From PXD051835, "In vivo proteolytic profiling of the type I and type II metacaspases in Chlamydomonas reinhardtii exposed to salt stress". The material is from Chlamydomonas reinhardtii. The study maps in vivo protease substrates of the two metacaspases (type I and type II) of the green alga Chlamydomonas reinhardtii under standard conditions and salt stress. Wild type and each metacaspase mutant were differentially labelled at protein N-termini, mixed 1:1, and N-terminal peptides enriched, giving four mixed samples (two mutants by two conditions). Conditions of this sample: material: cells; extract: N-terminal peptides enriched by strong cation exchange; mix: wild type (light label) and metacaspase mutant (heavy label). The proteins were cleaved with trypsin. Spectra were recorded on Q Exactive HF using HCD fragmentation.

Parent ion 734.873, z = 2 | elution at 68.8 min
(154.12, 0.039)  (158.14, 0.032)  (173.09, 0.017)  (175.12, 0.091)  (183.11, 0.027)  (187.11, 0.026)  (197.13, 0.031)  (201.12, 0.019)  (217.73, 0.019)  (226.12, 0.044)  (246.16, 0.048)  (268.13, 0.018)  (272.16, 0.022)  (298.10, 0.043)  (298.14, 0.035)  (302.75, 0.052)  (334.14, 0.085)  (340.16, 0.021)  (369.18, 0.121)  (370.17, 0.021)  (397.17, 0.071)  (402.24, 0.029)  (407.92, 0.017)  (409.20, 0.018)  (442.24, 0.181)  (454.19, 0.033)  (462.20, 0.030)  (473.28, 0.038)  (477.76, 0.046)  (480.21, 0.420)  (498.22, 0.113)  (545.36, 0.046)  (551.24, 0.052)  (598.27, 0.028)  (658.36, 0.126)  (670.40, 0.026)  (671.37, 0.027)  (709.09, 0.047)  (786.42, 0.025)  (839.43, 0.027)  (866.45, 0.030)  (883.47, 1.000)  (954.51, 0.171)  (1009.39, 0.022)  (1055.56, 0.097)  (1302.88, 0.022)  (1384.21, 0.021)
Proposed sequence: QADVTAPQGGAAGVAR
Chance of being right: 99%
Not ruled out: n/a
Modified residues: none
Elemental formula: C60H101N21O22
Explained intensity: 63%
From protein: VASt domain-containing protein (CHLRE_17g730650v5, A0A2K3CQX9)
Taxon: Chlamydomonas reinhardtii
Observed mass: 1467.731 Da
Order not fixed by the main ion series: Q1-V4, G9-A11, G13-V14
Peak labels: 883.47 = y10; 442.24 = y10²⁺; 954.51 = y11; 658.36 = y8; 498.22 = b5-NH3; 1055.56 = y12; 175.12 = y1; 397.17 = b4-NH3; 246.16 = y2; 477.76 = y11²⁺; 226.12 = int PQ; 298.10 = b3-NH3; 473.28 = y5; 866.45 = y10-NH3; 402.24 = y4; 183.11 = int VT-H2O; 786.42 = y9; 272.16 = int VTA; 201.12 = int VT; 173.09 = int TA